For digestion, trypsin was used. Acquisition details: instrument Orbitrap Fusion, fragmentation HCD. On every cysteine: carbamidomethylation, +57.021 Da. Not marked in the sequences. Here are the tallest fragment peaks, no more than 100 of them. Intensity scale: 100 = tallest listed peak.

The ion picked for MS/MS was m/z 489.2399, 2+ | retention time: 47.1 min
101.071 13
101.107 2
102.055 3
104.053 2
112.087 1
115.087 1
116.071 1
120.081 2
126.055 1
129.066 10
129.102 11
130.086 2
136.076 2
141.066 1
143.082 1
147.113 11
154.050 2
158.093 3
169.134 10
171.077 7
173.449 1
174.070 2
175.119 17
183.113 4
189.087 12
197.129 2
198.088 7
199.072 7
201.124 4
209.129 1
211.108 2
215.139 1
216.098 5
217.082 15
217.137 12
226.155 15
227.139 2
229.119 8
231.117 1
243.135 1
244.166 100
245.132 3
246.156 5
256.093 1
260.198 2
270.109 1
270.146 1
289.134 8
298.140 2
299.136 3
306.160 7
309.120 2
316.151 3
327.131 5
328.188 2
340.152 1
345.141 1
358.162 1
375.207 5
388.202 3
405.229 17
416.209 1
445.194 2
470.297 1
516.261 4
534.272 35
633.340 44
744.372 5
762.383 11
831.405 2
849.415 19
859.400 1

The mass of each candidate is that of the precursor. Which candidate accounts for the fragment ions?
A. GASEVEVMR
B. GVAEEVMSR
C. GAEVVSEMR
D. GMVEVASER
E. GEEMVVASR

A
Matched b and y ion counts: 10 for A, 1 for B, 4 for C, 1 for D and 1 for E.

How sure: confident, 99%
Assigned peaks: 101.071: a2; 102.055: imm. E; 104.053: imm. M; 112.087: imm. R-NH3; 129.066: b2; 158.093: y1-NH3; 175.119: y1; 189.087: int. SE-CO; 198.088: b3-H2O; 199.072: int. SE-H2O; 201.124: int. EV-CO; 211.108: int. EV-H2O; 216.098: b3; 217.082: int. SE; 229.119: int. EV; 231.117: int. VM; 289.134: y2-NH3; 298.140: int. SEV-H2O; 306.160: y2; 316.151: int. SEV; 327.131: b4-H2O; 328.188: int. VEV; 340.152: int. EVE-H2O; 345.141: b4; 358.162: int. EVE; 388.202: y3-NH3; 405.229: y3; 416.209: y7-H2O++; 445.194: int. SEVE; 516.261: y4-H2O; 534.272: y4; 633.340: y5; 744.372: y6-H2O; 762.383: y6; 831.405: y7-H2O; 849.415: y7